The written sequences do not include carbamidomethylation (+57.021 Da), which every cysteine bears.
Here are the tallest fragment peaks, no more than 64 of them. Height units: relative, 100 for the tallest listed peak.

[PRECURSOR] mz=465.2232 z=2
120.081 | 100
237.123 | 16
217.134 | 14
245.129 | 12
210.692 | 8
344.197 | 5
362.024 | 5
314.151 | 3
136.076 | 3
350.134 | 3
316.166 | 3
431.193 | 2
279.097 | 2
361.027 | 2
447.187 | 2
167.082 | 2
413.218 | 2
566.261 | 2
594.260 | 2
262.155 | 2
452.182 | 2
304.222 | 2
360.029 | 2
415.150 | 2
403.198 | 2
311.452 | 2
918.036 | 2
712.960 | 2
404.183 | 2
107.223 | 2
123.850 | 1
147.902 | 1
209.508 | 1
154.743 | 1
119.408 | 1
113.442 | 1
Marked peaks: 237.123 is y2, 279.097 is b2, 350.134 is b3, 447.187 is b4, 594.260 is b5, 566.261 is a5, 217.134 is int PF-CO, 245.129 is int PF, 316.166 is int APF, 344.197 is int PFV, 431.193 is int DAPF, 120.081 is immonium F, 136.076 is immonium Y
Top candidate: YDAPFVFA
Confidence: 70%
Precursor neutral mass: 928.432 Da

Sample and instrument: This sample is of Homo sapiens origin. Label-free quantitative proteomics of microvessels isolated from human brain samples to measure drug-metabolizing enzymes, transporters and other proteins for use in physiologically based pharmacokinetic models. The samples are individual donor brains. Conditions of this sample: material: brain microvessels; extract: tryptic peptides (FASP). Cleaved with trypsin. Acquisition details: instrument Q Exactive HF, fragmentation HCD.